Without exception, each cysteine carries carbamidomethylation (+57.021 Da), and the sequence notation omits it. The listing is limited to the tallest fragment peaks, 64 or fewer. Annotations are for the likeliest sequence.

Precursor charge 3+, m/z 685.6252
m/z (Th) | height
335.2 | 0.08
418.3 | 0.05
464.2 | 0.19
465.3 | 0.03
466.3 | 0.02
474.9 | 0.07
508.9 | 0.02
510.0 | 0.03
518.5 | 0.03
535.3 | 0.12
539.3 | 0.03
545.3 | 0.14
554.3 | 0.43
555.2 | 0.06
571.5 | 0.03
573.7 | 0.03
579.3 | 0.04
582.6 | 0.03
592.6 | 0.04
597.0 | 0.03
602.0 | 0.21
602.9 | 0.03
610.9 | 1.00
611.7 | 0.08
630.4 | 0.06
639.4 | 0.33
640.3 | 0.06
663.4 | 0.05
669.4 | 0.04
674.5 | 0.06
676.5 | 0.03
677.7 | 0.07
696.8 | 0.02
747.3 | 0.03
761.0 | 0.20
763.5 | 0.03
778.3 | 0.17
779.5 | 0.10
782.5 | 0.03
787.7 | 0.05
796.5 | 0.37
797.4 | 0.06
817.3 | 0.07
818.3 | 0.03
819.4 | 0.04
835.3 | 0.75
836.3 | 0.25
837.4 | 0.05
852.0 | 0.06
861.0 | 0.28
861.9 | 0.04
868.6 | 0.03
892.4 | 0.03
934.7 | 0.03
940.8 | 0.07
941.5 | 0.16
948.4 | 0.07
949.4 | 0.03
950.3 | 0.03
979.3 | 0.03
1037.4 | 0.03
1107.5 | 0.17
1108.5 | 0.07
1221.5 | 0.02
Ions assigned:
335.2 y2
464.2 y3
465.3 y3 isotope
535.3 y4
545.3 b10-H2O 2+
554.3 b10 2+
579.3 b4
602.0 b11-H2O 2+
610.9 b11 2+
639.4 b12 2+
696.8 b13 2+
761.0 b14 2+
778.3 y6
779.5 y6 isotope
796.5 b15 2+
817.3 y7-H2O
835.3 y7
836.3 y7 isotope
861.0 b16 2+
892.4 b7
948.4 y8
949.4 y8 isotope
979.3 b8
1107.5 b10
1108.5 b10 isotope
Hits:
- RFDCPSESGALGDQAECR, probability 0.99
Mods: only the fixed ones | Elemental formula: C81H127N27O32S2 | Theoretical neutral mass: 2053.8582 Da | Explained intensity: 75% | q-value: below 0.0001 | Precursor neutral mass: 2053.854 Da | Order not shown by the fragments: R1-C4, P5-E7, G9-A10, C17-R18

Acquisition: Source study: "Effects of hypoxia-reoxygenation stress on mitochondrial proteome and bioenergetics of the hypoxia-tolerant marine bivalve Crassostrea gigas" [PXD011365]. Origin (species): Magallana gigas. Sample conditions: material: gill mitochondria; extract: phosphoprotein-enriched mitochondrial proteins. Proteolysis: trypsin. Fragment m/z values are accurate only to about 0.5.